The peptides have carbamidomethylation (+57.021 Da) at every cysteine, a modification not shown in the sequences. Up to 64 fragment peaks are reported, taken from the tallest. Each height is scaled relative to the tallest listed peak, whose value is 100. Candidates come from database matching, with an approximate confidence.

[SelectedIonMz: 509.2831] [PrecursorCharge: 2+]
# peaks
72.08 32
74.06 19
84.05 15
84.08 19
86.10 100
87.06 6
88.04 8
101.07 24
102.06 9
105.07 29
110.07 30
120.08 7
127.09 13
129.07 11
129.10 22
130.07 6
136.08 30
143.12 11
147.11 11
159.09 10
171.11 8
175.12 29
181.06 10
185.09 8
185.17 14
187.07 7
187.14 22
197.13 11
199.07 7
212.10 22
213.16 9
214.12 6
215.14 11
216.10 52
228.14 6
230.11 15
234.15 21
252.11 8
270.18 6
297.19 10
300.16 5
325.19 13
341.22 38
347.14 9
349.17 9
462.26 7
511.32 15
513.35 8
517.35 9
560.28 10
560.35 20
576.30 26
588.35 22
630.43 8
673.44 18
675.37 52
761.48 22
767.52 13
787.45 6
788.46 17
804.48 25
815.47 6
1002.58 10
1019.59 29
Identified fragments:
  147.11 y1
  234.15 y2
  349.17 y3
  462.26 y4
  576.30 y5
  675.37 y6
  788.46 y7
  129.07 b2
  230.11 b3
  129.10 y1-H2O
  212.10 b3-H2O
  325.19 b4-H2O
  101.07 a2
  72.08 immonium V
  74.06 immonium T
  84.08 immonium K-NH3
  86.10 immonium L/I
  87.06 immonium N
  88.04 immonium D
Top candidate: GATLVNLDSK
Confidence: 0.99
Not ruled out: none
Modified residues: none; Molecular formula: C43H76N12O16; Cleavages seen: 8 of 9; From protein: Transcriptional regulator MraZ (mraZ, A0A144EBR5); Organism: Enterobacter cloacae; Neutral mass: 1016.552 Da

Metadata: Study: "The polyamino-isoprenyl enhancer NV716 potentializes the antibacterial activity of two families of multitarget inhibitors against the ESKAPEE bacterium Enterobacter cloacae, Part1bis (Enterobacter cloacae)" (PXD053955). Source organism: Enterobacter cloacae. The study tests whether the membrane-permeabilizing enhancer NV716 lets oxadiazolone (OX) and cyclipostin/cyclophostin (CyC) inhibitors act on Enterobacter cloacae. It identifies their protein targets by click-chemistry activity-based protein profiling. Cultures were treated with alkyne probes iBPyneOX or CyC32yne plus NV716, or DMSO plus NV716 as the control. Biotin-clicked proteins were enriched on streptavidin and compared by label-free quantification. Recorded for this sample: strain: ATCC 23355; material: cell lysate; extract: streptavidin enrichment of click-labelled proteins. Digestion enzyme: trypsin. Recorded on Q Exactive Plus. Charge deconvolution was applied to those fragments whose charge was readable.